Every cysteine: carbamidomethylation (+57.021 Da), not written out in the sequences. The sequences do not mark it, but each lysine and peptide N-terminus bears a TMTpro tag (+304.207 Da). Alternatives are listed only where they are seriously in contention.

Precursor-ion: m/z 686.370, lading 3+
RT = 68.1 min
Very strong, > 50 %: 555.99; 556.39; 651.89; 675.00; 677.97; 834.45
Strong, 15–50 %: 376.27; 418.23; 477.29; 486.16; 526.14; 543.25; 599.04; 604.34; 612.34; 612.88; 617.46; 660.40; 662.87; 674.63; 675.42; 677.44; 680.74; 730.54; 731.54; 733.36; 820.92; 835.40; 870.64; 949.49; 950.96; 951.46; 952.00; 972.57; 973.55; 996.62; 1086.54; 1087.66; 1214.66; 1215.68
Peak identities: 376.27 a1; 418.23 y4; 477.29 y9-H2O^2; 486.16 y9^2; 543.25 y10^2; 599.04 y11-H2O^2; 604.34 y6; 612.34 b9^2; 617.46 b4; 662.87 b10^2; 680.74 p-H2O^3; 730.54 b5; 733.36 y7; 820.92 b13^2; 834.45 y8; 835.40 y8 isotope; 972.57 b7; 973.55 b7 isotope; 1086.54 b8; 1087.66 b8 isotope; 1214.66 y11
Rank 1: VAAALLENHTEGEVSGR, probability 0.99
Mods: only the fixed ones
Monoisotopic mass: 2056.0874 Da
Share of listed intensity explained: 44%
Bond coverage: 9 of 16
Organism: Streptomyces formicae
Observed mass: 2056.088 Da
Residues the ladder does not order: V1-A4, G12-E13, V14-R17

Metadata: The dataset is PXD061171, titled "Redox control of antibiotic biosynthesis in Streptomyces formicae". The sample comes from Streptomyces formicae. Experimental condition: material: whole-cell biomass; medium: SFM agar; time: 5 days growth. Proteins were cut into peptides with trypsin. Precursors were fragmented using CID; instrument: Orbitrap Eclipse. Low-resolution MS/MS; allow 0.5 m/z on fragment masses.